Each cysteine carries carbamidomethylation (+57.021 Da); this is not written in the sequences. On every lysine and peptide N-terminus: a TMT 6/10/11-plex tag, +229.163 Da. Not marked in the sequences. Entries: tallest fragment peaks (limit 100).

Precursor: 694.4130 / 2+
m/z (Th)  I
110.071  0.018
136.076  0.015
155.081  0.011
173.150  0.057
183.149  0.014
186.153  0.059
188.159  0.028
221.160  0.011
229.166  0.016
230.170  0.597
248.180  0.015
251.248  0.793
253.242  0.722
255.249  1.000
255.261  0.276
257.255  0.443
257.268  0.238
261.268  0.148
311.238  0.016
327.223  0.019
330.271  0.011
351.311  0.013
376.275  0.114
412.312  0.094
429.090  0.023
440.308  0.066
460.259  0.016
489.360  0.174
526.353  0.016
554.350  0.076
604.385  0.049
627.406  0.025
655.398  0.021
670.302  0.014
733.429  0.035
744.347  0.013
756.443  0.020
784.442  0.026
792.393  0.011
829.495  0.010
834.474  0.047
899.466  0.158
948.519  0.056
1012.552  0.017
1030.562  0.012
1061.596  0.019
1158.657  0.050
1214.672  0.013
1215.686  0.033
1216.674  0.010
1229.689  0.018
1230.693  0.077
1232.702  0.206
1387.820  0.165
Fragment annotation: 230.170 intact tag | 327.223 b1 | 376.275 y1 | 412.312 a2 | 440.308 b2 | 489.360 y2 | 526.353 a3 | 554.350 b3 | 604.385 y3 | 627.406 a4 | 655.398 b4 | 733.429 y4 | 756.443 a5 | 784.442 b5 | 834.474 y5 | 899.466 b6 | 948.519 y6 | 1012.552 b7 | 1061.596 y7 | 1387.820 prec
Best candidate: PINTEDLK, probability 0.99
PTMs: only the fixed ones; Chemical formula: C56[13C]8H108N12[15N]2O19; Error: -0.7 ppm; Matched intensity: 29%; Bonds covered: 7 of 7; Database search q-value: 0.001; Species: Cyprinodon variegatus; Residues the ladder does not order: none

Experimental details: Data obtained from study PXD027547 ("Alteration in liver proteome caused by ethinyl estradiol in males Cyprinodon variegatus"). Sample organism: Cyprinodon variegatus. Experimental condition: run type: fraction series; material: liver; sex: male; TMT mix: 5 ethinyl estradiol 100 ng/L pools and 5 solvent control (DMSO) pools; time: 7 days exposure. The protease here was trypsin. Analysis was carried out on LTQ Orbitrap Elite.